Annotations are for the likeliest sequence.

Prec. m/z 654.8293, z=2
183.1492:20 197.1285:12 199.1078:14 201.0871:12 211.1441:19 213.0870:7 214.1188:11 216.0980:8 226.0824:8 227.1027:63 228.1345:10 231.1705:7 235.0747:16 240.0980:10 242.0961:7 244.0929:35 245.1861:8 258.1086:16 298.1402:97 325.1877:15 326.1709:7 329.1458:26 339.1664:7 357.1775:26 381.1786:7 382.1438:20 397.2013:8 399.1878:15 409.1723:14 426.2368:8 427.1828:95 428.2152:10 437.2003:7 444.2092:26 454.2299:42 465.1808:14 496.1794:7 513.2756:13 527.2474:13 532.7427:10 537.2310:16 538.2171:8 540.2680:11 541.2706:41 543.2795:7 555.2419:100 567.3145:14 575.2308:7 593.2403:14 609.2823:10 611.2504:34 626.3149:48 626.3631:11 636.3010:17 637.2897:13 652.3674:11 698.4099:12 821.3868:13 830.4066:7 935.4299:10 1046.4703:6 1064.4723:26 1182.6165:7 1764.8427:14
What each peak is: 235.0747 b2, 245.1861 y2, 382.1438 b3, 465.1808 b4-H2O, 593.2403 b5-H2O, 611.2504 b5, 698.4099 y6, 821.3868 b7, 935.4299 b8, 1046.4703 b9-H2O, 1064.4723 b9
Candidate sequences:
- M[Oxidation]SFTQPINEIL | 0.90
Chemical formula: C58H93N13O19S
Calculated mass: 1307.6431 Da
Precursor error: +0.7 ppm
Protein match: Nucleoporin NUP82 (NUP82, P40368)
Position in protein: 479-489
Species: Saccharomyces cerevisiae
Order not fixed by the main ion series: M1-S2, T4-Q5, P6-I7

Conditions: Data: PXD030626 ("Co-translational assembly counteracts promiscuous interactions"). Material from Saccharomyces cerevisiae was analysed. Sample details: material: affinity pull-down eluate. Protease used: trypsin. MS/MS acquired on Orbitrap Fusion Lumos. The software merged each recognised isotope cluster into one peak at charge 1.